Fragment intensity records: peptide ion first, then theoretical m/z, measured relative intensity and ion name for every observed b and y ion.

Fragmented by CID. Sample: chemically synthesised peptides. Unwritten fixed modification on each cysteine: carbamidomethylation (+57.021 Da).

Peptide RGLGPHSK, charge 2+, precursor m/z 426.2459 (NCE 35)
147.113	7	y1
234.145	39	y2
309.677	52	b6++
319.685	1	y6++
327.214	5	b3
348.195	2	y7++
353.193	98	b7++
371.204	4	y3
384.235	10	b4
468.257	3	y4
481.288	13	b5
525.278	4	y5
618.347	100	b6
638.362	2	y6
695.383	5	y7
705.379	32	b7

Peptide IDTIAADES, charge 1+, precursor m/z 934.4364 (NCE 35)
330.166	2	b3
443.250	2	b4
492.194	14	y5
514.287	12	b5
585.324	21	b6
605.278	5	y6
700.351	40	b7
706.325	7	y7
821.352	3	y8
829.394	100	b8

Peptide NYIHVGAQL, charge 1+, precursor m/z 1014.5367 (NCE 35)
391.198	6	b3
487.287	6	y5
528.257	42	b4
624.346	56	y6
627.325	100	b5
684.346	20	b6
737.430	22	y7
755.383	72	b7
883.442	87	b8
900.494	3	y8

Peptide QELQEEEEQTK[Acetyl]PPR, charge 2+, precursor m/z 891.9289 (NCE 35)
272.172	1	y2
369.224	100	y3
371.193	3	b3
499.251	2	b4
539.330	20	y4
628.294	2	b5
640.378	14	y5
706.836	1	y11++
757.336	3	b6
763.378	3	y12++
768.436	12	y6
827.900	5	y13++
897.479	2	y7
1015.421	7	b8
1026.521	11	y8
1143.480	6	b9
1155.564	9	y9
1244.528	8	b10
1284.607	10	y10
1412.665	4	y11
1414.633	75	b11
1525.749	2	y12

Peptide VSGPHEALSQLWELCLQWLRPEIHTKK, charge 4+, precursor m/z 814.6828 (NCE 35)
376.255	1	y3
396.206	2	b8++
436.591	2	y10+++
439.722	2	b9++
478.241	2	b5
479.277	2	y11+++
503.751	9	b10++
504.801	15	y8++
560.293	14	b11++
561.343	9	y9++
607.283	2	b6
608.010	5	y14+++
651.024	6	y15+++
653.333	24	b12++
654.383	27	y10++
678.321	3	b7
713.051	41	y16+++
717.854	21	b13++
718.412	44	y11++
750.745	13	y17+++
755.441	5	y6
774.396	35	b14++
791.405	13	b8
793.432	10	y18+++
822.442	2	y19+++
834.430	2	b21+++
852.494	14	y7
854.969	77	y13++
860.137	5	y20+++
877.444	4	b22+++
878.437	6	b9
883.816	2	y21+++
910.954	4	b16++
911.511	88	y14++
926.830	4	y22+++
960.825	1	b24+++
972.516	5	y23+++
974.983	10	b17++
976.033	100	y15++
994.508	6	b25+++
1004.867	5	y24+++
1006.495	18	b10
1008.595	6	y8
1023.875	6	y25+++
1037.206	5	b26+++
1052.885	6	y26+++
1068.023	9	b18++
1069.072	99	y16++
1119.579	27	b11
1121.679	8	y9
1124.565	6	b19++
1125.614	22	y17++
1189.644	3	y18++
1202.615	2	b20++
1305.659	2	b12
1434.701	1	b13
1435.817	2	y11

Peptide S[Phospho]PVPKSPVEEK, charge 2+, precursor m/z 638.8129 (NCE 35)
265.058	2	b2
276.155	9	y2
364.127	16	b3
387.183	2	b7++
408.727	3	y7++
457.253	49	y8++
506.787	28	y9++
555.314	84	y10++
589.275	4	b5
601.319	5	y5
688.351	10	y6
816.446	2	y7
913.499	100	y8
1001.470	6	b9
1130.513	2	b10

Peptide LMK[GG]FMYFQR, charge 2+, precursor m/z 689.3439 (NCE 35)
245.132	2	b2
303.178	6	y2
372.679	2	y5++
450.246	27	y3
487.270	45	b3
538.259	1	b7++
567.282	100	y7++
602.288	2	b8++
613.309	38	y4
632.802	36	y8++
634.338	18	b4
744.350	35	y5
765.379	19	b5
891.418	67	y6
928.442	16	b6
1075.510	6	b7
1133.556	13	y7
1203.569	7	b8

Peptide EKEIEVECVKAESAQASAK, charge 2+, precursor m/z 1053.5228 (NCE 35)
376.219	11	y4
387.187	8	b3
500.271	8	b4
504.278	8	y5
575.315	8	y6
625.314	5	y12++
629.314	8	b5
658.332	3	b11++
662.347	37	y7
689.835	3	y13++
728.383	16	b6
739.369	16	y14++
791.389	24	y8
801.888	3	b14++
803.891	8	y15++
857.425	18	b7
860.433	34	y16++
862.427	89	y9
901.435	8	b16++
944.951	11	b17++
980.470	16	b18++
989.002	16	y18++
990.521	100	y10
1017.456	18	b8
1089.590	29	y11
1116.524	21	b9
1244.619	13	b10
1249.620	50	y12
1315.656	11	b11
1378.663	76	y13
1444.699	26	b12
1477.732	45	y14
1531.731	3	b13
1602.768	8	b14
1606.774	16	y15
1730.827	11	b15
1801.864	8	b16

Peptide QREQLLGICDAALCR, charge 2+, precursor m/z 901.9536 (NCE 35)
590.308	100	y5
837.924	9	y14++
865.365	9	y7
1035.471	18	y9
1148.555	9	y10
1213.599	73	b10
1389.698	5	y12
1518.740	5	y13

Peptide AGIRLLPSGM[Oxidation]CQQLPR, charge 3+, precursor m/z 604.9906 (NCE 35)
175.119	1	y1
272.172	32	y2
361.240	2	b7++
385.256	13	y3
398.251	1	b4
401.205	4	y6++
433.266	1	b9++
474.723	6	y7++
503.234	5	y8++
506.784	9	b10++
511.335	3	b5
513.314	8	y4
586.799	30	b11++
595.276	63	y10++
624.419	54	b6
641.373	7	y5
650.829	9	b12++
651.818	4	y11++
714.858	17	b13++
771.400	100	b14++
786.411	1	y13++
801.404	11	y6
808.504	4	b8
819.926	4	b15++
865.525	4	b9
948.439	1	y7
1012.561	3	b10
1092.492	1	y9

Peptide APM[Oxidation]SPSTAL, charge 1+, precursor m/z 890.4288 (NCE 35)
304.187	3	y3
316.133	2	b3
391.219	3	y4
403.165	19	b4
488.271	83	y5
500.217	5	b5
575.304	34	y6
587.249	13	b6
688.297	28	b7
722.339	12	y7
759.334	100	b8
819.392	25	y8

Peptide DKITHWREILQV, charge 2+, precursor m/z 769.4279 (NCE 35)
244.129	1	b2
246.145	2	y2
357.213	5	b3
359.229	4	y3
458.261	3	b4
469.254	3	b7++
533.775	4	b8++
540.801	6	y8++
590.317	13	b9++
591.325	5	y9++
595.320	10	b5
646.859	33	b10++
647.867	8	y10++
710.888	100	b11++
711.914	62	y11++
757.457	9	y6
781.399	4	b6
937.500	5	b7
943.536	23	y7
1066.543	4	b8
1080.595	14	y8
1179.627	12	b9
1181.643	21	y9
1292.711	14	b10
1294.727	8	y10